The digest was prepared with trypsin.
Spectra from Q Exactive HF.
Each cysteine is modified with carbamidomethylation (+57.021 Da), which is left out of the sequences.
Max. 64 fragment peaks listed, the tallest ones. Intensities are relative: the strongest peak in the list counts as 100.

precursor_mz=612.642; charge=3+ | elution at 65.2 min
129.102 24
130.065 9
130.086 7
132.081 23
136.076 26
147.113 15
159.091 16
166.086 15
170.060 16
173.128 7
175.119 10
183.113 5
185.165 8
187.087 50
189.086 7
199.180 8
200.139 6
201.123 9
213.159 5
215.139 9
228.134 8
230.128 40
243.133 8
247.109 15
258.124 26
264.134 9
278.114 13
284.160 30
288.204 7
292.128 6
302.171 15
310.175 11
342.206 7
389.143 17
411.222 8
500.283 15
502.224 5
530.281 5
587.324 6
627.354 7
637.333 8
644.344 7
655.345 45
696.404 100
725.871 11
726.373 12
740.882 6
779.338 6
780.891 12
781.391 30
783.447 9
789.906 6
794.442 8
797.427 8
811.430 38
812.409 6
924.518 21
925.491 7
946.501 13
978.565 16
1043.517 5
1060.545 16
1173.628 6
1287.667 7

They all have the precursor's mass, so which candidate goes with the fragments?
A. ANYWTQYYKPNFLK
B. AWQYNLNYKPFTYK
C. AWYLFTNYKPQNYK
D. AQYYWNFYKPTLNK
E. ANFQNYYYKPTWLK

Answer: B

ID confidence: 0.99
Ions assigned:
147.113 → y_1
310.175 → y_2
411.222 → y_3
655.345 → y_5
783.447 → y_6
946.501 → y_7
1060.545 → y_8
1173.628 → y_9
587.324 → y_9²⁺
1287.667 → y_10
644.344 → y_10²⁺
725.871 → y_11²⁺
789.906 → y_12²⁺
258.124 → b_2
129.102 → y_1-H2O
130.086 → y_1-NH3
637.333 → y_5-H2O
1043.517 → y_8-NH3
780.891 → y_12-H2O²⁺
781.391 → y_12-NH3²⁺
230.128 → a_2
136.076 → imm Y
159.091 → imm W
726.373 → y_11²⁺ M+1